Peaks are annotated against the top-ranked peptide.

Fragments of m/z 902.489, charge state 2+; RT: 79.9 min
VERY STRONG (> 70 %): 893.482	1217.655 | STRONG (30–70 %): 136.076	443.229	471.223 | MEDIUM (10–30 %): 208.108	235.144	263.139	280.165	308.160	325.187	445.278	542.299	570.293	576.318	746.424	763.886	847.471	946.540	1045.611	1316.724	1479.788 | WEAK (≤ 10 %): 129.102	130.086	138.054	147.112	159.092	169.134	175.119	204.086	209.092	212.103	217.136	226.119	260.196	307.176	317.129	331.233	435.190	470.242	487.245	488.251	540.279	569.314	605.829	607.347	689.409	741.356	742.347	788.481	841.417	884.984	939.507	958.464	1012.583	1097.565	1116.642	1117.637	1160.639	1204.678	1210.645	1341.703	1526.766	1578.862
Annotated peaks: 893.48 is prec-18(2+) | 1217.66 is y12 | 471.22 is b4-17 | 136.08 is Y immonium | 570.29 is b5-17 | 946.54 is y9 | 847.47 is y8 | 1316.72 is y13 | 235.14 is internal-VY-28 | 576.32 is y5 | 325.19 is b3 | 208.11 is b2-18 | 308.16 is b3-17 | 1045.61 is y10 | 746.42 is y7 | 1479.79 is y14 | 445.28 is y4 | 263.14 is internal-VY | 147.11 is y1 | 260.20 is y2 | 1160.64 is y11 | 226.12 is b2 | 1097.57 is b11-18 | 1210.65 is b12-18 | 1578.86 is y15 | 470.24 is b4-18 | 129.10 is y1-18 | 741.36 is b7-18 | 742.35 is b7-17 | 130.09 is y1-17 | 488.25 is b4 | 307.18 is b3-18 | 1526.77 is b15-18 | 331.23 is y3 | 841.42 is b8-17 | 569.31 is b5-18 | 209.09 is b2-17 | 317.13 is internal-MNA | 435.19 is internal-YVGD
Proposed sequence: QPVYVGDVVTGIMNAIK - confident, 99%
PTMs: none; Molecular formula: C81H134N20O24S; Calculated mass: 1802.9601 Da; Matched intensity: 75%

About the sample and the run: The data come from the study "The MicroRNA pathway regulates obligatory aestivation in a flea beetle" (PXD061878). Sample from Psylliodes chrysocephalus. Sample conditions: material: whole body, adult females (pool of 4). The proteins were cleaved with trypsin. Peptides were fragmented with HCD and the spectra were recorded on Q Exactive.